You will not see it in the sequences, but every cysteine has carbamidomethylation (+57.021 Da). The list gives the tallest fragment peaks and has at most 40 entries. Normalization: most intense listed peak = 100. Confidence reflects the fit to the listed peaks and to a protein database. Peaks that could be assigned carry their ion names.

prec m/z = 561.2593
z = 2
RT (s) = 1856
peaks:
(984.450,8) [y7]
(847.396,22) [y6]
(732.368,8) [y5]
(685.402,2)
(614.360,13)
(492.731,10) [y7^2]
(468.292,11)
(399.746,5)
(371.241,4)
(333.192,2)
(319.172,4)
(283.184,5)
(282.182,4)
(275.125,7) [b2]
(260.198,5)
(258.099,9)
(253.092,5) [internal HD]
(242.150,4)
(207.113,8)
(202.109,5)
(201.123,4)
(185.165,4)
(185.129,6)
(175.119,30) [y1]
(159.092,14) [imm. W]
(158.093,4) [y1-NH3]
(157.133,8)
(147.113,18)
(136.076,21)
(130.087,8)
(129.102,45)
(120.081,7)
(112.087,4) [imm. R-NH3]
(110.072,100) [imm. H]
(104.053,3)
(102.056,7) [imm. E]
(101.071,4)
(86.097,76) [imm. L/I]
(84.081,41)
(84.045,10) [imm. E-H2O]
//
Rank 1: HHDEELWR (0.98)
Mods: none; Monoisotopic mass: 1120.5050 Da; Precursor mass error: -0.9 ppm; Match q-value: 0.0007

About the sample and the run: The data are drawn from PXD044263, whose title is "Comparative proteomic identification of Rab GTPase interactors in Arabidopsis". Source organism: Arabidopsis thaliana. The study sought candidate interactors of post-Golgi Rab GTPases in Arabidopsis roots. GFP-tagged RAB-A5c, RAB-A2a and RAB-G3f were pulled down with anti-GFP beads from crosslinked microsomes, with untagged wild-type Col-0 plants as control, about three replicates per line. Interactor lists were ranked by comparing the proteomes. The peptides result from digestion with trypsin. Instrument for these spectra: Q Exactive.